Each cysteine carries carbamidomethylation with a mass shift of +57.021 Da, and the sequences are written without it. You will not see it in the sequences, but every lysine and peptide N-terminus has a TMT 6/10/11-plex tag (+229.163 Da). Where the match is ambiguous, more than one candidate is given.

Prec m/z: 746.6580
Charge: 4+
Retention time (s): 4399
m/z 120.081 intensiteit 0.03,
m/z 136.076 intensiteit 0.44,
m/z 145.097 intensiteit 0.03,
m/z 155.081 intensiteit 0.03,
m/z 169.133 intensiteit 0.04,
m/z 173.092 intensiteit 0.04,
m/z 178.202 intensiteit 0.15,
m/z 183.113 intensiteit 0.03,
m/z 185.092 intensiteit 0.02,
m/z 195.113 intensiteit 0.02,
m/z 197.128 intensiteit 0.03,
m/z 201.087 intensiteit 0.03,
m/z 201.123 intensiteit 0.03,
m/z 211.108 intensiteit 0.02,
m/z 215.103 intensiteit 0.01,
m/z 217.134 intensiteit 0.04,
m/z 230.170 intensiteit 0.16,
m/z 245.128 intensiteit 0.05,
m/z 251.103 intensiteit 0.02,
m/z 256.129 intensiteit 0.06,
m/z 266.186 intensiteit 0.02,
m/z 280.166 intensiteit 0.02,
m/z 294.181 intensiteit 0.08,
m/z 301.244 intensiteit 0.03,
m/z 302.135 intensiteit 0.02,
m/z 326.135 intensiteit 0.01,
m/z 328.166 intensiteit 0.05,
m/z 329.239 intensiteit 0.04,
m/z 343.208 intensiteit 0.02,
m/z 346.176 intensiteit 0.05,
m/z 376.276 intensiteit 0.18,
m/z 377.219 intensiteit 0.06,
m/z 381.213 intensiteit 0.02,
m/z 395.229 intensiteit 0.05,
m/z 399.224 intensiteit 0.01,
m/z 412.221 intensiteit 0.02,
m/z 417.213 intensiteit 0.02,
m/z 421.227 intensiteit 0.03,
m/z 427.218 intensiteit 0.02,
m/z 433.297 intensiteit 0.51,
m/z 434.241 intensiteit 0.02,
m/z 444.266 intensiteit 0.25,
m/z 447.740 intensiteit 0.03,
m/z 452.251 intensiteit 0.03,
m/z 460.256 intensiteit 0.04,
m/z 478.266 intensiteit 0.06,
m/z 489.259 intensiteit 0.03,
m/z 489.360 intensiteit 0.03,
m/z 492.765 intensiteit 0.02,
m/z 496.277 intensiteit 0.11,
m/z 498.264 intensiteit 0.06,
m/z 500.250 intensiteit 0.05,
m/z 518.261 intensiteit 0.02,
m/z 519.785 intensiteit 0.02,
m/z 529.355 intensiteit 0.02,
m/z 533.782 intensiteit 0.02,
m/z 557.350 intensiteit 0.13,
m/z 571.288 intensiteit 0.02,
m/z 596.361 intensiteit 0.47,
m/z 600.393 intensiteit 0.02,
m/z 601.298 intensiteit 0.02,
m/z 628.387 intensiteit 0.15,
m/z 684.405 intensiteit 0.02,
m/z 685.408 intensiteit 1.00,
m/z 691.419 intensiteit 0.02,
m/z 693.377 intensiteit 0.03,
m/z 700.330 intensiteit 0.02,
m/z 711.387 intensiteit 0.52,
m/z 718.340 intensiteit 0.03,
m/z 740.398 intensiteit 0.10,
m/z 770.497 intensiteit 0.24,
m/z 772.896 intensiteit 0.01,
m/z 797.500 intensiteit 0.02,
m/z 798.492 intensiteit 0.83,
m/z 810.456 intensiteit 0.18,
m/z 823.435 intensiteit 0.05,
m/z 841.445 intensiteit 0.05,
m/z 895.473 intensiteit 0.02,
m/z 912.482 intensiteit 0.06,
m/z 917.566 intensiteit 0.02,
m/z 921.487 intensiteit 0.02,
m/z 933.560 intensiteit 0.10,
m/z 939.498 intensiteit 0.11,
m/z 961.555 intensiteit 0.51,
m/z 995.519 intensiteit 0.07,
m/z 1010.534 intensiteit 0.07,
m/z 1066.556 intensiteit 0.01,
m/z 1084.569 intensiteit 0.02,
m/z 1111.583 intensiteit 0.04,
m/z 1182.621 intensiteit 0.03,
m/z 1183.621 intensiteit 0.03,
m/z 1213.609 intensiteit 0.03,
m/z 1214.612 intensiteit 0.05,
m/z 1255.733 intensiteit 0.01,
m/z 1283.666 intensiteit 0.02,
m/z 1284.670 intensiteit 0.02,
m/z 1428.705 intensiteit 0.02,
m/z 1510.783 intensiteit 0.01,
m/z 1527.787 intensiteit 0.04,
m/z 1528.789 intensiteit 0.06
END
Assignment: VDIAGIYPPVTTPFTATAEVDYGK
How sure: secure, 99%
PTMs: only the fixed ones | Theoretical neutral mass: 2982.5996 Da | Error: +1.1 ppm | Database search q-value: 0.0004 | Protein match: 4-hydroxy-2-oxoglutarate aldolase, mitochondrial (Hoga1, Q9DCU9) | Residues: 27-50 | Stretches of unproven order: P8-T12, P13-F14
Assignments: 685.408 b5, 798.492 b6, 711.387 y4, 433.297 y2, 961.555 b7, 596.361 y3, 136.076 imm. Y, 444.266 b2, 770.497 a6, 376.276 y1, 810.456 y5, 230.170 whole tag, 628.387 b4, 557.350 b3, 496.277 int PPVTT, 939.498 y6, 933.560 a7, 294.181 int PPV, 1010.534 y7, 1528.789 y12 isotope, 395.229 int PPVT, 328.166 int TPF-H2O, 245.128 int PF, 346.176 int TPF, 173.092 int TA, 217.134 int PF-CO, 329.239 b1, 1111.583 y8, 169.133 int PV-CO, 1527.787 y12, 201.087 int AE, 1183.621 y9 isotope, 693.377 y4-H2O, 201.123 int VT, 1182.621 y9, 155.081 int TA-H2O, 120.081 imm. F, 145.097 int TA-CO, 197.128 int PV, 183.113 int VT-H2O, 301.244 a1, 302.135 int TAE, 1284.670 y10 isotope, 518.261 int PFTAT, 921.487 y6-H2O, 529.355 a3, 195.113 int PP, 417.213 int PFTA, 600.393 a4, 1283.666 y10, 1084.569 y18-H2O++, 399.224 int PVTT, 215.103 int VD

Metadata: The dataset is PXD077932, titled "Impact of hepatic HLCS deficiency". Sample: Mus musculus. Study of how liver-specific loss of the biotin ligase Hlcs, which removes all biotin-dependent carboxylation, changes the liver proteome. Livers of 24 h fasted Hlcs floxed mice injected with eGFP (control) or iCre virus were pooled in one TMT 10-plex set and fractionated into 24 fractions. Conditions of this sample: run type: fraction series; material: liver; genotype: Hlcs floxed; time: 24 h fasted; tmt mix: eGFP-injected control and iCre-injected Hlcs liver knockout; fraction: 9. The proteins were cleaved with trypsin. Setup: Orbitrap Fusion Lumos, HCD.